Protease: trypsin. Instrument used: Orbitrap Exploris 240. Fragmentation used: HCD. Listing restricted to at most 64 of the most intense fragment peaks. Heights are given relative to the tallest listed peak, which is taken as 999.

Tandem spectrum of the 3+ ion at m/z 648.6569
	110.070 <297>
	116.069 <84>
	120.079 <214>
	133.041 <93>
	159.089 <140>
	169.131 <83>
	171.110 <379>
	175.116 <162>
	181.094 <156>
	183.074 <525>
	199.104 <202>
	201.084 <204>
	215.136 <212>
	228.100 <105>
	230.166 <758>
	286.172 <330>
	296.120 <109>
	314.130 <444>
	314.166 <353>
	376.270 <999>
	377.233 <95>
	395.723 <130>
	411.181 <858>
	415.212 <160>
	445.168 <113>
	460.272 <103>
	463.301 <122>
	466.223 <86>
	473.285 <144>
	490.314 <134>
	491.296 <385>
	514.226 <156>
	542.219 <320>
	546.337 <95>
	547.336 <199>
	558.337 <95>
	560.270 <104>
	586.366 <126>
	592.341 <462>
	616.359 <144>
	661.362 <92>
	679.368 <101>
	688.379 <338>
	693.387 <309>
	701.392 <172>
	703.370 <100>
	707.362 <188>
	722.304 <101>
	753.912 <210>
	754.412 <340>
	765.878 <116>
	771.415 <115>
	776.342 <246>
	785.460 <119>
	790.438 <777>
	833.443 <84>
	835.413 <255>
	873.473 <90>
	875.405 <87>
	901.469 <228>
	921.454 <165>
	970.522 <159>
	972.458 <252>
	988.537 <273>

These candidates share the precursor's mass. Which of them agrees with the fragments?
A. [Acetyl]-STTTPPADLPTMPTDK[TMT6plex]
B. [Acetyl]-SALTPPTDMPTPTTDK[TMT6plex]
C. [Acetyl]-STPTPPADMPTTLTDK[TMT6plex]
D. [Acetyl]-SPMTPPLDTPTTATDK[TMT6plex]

Select B ([Acetyl]-SALTPPTDMPTPTTDK[TMT6plex]).

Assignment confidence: high, 99%
Matched peaks: 183.074 b2-H2O | 201.084 b2 | 230.166 whole tag | 286.172 a3 | 296.120 int. PTD-H2O | 314.130 int. PTD | 314.166 b3 | 376.270 y1 | 395.723 y5(2+) | 411.181 int. PPTD | 415.212 b4 | 445.168 int. PTDM | 473.285 y2-H2O | 491.296 y2 | 542.219 int. PPTDM | 592.341 y3 | 693.387 y4 | 790.438 y5 | 873.473 y6-H2O | 970.522 y7-H2O | 988.537 y7